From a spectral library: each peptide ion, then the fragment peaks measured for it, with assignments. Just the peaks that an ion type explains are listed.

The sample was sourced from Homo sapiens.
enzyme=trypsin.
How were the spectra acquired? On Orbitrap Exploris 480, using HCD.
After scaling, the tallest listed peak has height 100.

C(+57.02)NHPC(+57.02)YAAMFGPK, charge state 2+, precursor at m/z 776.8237
picco 110.071: 45 [Imm-H]
picco 129.102: 18 [y1-H2O]
picco 147.112: 10 [y1]
picco 244.164: 18 [y2]
picco 275.082: 7 [b2]
picco 301.187: 16 [y3]
picco 394.127: 13 [b3-H2O]
picco 395.113: 14 [b3-NH3]
picco 412.136: 55 [b3]
picco 448.255: 17 [y4]
picco 571.260: 24 [y10++]
picco 579.291: 7 [y5]
picco 639.781: 30 [y11++]
picco 694.263: 10 [int PC(+57.02)YAAM]
picco 721.375: 8 [y7]
picco 767.818: 13 [precursor-H2O++]
picco 768.313: 49 [precursor-NH3++]
picco 1044.444: 12 [y9]
picco 1141.506: 100 [y10]
Conf.: 0.99